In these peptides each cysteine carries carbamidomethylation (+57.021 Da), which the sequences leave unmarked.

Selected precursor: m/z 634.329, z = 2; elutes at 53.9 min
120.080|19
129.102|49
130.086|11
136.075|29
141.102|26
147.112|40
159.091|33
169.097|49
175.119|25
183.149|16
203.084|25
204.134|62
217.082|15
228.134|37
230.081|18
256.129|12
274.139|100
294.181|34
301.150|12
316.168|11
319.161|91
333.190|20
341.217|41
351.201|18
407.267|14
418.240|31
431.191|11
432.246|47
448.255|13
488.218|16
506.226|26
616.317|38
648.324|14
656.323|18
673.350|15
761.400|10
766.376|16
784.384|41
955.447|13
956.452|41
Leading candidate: SPATVEAQPLPAS
Confidence in the match: 0.90
Mods: none | Elemental formula: C55H90N14O20 | Bonds covered: 4 of 12 | From protein: Coiled-coil-helix-coiled-coil-helix domain-containing protein 5 (CHCHD5, Q9BSY4) | Position in protein: 98-110 | Organism: Homo sapiens | Stretches of unproven order: S1-A3, T4-A7, P9-L10, P11-S13
Fragment ions:
274.139	y3
256.129	b3
656.323	b7
784.384	b8
766.376	b8-H2O
228.134	a3

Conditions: Species: Homo sapiens. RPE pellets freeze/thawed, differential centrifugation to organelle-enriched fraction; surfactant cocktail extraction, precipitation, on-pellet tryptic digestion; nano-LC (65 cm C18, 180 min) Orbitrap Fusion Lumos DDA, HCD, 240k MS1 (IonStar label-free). Recorded for this sample: material: retinal pigment epithelium, organelle-enriched fraction; clinical group: no AMD (Minnesota Grading System stage 1). Cleavage enzyme: trypsin. Instrument = Orbitrap Fusion Lumos.